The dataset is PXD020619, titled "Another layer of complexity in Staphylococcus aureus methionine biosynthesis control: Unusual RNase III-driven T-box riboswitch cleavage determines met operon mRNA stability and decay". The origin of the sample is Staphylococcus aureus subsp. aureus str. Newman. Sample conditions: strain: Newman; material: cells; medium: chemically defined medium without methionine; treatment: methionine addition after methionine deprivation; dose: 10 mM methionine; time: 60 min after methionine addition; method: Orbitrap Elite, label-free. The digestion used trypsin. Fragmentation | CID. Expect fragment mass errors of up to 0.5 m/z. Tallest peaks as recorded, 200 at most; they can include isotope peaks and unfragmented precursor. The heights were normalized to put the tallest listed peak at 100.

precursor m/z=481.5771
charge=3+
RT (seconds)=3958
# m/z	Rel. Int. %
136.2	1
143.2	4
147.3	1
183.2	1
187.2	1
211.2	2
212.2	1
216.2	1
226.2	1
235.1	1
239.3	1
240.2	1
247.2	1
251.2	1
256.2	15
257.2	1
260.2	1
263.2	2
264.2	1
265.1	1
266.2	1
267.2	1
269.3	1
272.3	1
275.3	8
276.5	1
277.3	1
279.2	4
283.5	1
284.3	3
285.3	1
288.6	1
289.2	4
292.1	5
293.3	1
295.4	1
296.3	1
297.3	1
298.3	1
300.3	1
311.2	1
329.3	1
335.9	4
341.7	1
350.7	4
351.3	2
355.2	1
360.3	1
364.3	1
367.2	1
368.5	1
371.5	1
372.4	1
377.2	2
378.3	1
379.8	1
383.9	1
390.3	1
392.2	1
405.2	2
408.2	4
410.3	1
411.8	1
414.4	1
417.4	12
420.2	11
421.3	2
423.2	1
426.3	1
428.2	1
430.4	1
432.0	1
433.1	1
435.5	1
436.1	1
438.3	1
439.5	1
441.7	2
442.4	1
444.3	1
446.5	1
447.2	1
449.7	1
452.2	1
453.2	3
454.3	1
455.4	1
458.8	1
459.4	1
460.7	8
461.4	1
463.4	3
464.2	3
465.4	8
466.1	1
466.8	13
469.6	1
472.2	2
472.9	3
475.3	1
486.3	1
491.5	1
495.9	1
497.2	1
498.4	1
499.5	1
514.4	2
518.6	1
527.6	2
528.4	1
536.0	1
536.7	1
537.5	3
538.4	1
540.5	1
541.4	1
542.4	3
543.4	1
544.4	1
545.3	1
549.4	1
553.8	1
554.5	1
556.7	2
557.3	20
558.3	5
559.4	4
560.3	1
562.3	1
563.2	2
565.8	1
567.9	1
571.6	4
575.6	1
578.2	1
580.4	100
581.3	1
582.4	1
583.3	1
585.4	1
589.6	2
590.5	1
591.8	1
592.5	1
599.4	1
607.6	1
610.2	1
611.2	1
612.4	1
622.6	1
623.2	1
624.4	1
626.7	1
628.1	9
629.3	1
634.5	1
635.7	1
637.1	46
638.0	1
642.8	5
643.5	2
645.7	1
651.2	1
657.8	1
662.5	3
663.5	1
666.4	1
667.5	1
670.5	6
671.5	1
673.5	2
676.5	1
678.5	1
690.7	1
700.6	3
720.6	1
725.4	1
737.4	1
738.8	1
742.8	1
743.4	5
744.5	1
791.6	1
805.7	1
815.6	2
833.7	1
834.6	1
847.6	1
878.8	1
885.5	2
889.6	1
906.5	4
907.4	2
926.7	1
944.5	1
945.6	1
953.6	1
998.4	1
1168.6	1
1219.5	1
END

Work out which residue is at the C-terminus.
That is lysine (K).

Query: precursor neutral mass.
The m/z less the proton mass (1.00728), all multiplied by 3, is 1441.709 Da.

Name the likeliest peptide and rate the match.
[+57.0215]-ILSQEDYFDKK (90%)

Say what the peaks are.
275.3 -> y2 | 537.5 -> y4 | 700.6 -> y5 | 350.7 -> y5^2 | 408.2 -> y6^2 | 472.9 -> y7^2 | 580.4 -> y9^2 | 637.1 -> y10^2 | 284.3 -> b2 | 743.4 -> b6 | 906.5 -> b7 | 143.2 -> a1 | 256.2 -> a2 | 628.1 -> y10-H2O^2 or b5 | 538.4 -> y4+i | 744.5 -> b6+i | 907.4 -> b7+i

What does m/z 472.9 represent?
m/z 472.9 is assigned as y7^2, that is, the last 7 residues (EDYFDKK), charge 2+.